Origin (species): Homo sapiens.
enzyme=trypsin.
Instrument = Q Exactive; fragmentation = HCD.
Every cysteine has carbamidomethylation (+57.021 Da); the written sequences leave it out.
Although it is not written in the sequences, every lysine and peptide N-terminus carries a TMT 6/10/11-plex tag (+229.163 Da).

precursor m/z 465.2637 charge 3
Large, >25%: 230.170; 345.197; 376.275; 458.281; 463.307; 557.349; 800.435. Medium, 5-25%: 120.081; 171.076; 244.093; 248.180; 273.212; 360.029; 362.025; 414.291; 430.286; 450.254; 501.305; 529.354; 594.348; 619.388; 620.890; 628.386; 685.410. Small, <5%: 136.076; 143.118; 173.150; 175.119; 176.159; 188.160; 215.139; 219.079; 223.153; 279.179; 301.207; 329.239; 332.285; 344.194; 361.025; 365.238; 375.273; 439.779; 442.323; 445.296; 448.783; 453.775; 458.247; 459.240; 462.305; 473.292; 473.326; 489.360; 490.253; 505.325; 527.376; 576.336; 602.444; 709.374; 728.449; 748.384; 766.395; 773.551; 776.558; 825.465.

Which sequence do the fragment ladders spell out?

The precursor has m/z 465.2637 and charge 3+, which gives a neutral mass of 1392.769 Da.

y ladder from the C-terminus, baseline water + proton = 19.018:
y1 376.275: +357.257 = K(+229.16)
y2 463.307: +87.032 = S
y3 594.348: +131.041 = M
y4 709.374: +115.026 = D
y5 766.395: +57.021 = G
Going from the last y ion to the whole peptide (MH+): 627.38 = an unread stretch

b ladder from the N-terminus, baseline proton = 1.007:
b1 345.197: +344.190 = D with the terminal +229.16
b2 458.281: +113.084 = L/I
b3 557.349: +99.068 = V
b4 628.386: +71.037 = A
b5 685.410: +57.024 = G
b6 800.435: +115.025 = D
Going from the last b ion to the whole peptide (MH+ minus water): 575.33 = an unread stretch

DIVAGDMSK, calculated mass 1392.769 Da, is the peptide that was matched. Telling L from I takes more than these masses.

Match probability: 0.99
Peak annotations: 376.275 is y1 | 463.307 is y2 | 594.348 is y3 | 709.374 is y4 | 766.395 is y5 | 345.197 is b1 | 458.281 is b2 | 557.349 is b3 | 628.386 is b4 | 685.410 is b5 | 800.435 is b6 | 445.296 is y2-H2O | 223.153 is y2-H2O++ | 576.336 is y3-H2O | 748.384 is y5-H2O | 430.286 is a2 | 529.354 is a3 | 219.079 is int(MS) | 244.093 is int(AGD) | 230.170 is intact tag